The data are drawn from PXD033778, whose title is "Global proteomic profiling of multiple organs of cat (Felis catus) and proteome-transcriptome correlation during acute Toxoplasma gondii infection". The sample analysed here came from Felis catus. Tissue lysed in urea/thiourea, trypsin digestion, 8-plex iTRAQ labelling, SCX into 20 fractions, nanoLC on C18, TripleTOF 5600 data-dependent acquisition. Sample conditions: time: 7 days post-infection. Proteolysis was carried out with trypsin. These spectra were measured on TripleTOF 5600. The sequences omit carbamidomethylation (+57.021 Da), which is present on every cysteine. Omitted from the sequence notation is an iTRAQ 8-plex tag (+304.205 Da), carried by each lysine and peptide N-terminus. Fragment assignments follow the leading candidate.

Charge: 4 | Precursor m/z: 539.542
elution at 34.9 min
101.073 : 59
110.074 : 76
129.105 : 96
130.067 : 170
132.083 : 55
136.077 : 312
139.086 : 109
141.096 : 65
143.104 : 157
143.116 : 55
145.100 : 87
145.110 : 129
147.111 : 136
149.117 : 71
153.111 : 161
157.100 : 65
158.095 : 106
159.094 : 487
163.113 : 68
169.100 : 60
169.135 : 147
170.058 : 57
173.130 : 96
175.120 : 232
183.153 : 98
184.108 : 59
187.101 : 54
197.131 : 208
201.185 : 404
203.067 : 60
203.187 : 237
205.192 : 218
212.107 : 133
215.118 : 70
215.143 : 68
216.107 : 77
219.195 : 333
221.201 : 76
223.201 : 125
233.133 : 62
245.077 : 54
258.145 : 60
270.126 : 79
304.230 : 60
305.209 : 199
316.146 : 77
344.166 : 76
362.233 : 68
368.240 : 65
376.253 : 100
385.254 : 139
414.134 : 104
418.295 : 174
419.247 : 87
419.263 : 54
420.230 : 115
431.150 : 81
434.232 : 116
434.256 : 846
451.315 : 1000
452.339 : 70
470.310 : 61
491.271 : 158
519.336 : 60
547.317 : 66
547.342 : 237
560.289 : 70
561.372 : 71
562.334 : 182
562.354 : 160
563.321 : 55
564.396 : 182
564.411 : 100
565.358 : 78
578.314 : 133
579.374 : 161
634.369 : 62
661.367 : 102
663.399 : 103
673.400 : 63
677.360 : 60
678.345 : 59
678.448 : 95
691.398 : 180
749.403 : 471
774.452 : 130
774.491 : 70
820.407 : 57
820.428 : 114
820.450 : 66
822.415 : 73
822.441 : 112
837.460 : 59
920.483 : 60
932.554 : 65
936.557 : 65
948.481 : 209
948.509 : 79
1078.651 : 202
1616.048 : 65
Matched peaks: 159.09 [immonium W]; 305.21 [whole tag]; 434.26 [b1]; 451.32 [y1]; 519.34 [a2]; 547.34 [b2]; 562.35 [y2-NH3]; 579.37 [y2]; 634.37 [b3]; 678.45 [y3]; 749.40 [b4]; 820.43 [b5]; 948.48 [b6]
Top candidate: EISDAQWEDVVQK - 0.99
Elemental formula: C81[13C]14H151N23[15N]2O31
Intensity explained: 31%
Source protein: Male-enhanced antigen 1 (MEA1, A0ABI8AHA3)
Precursor neutral mass: 2154.139 Da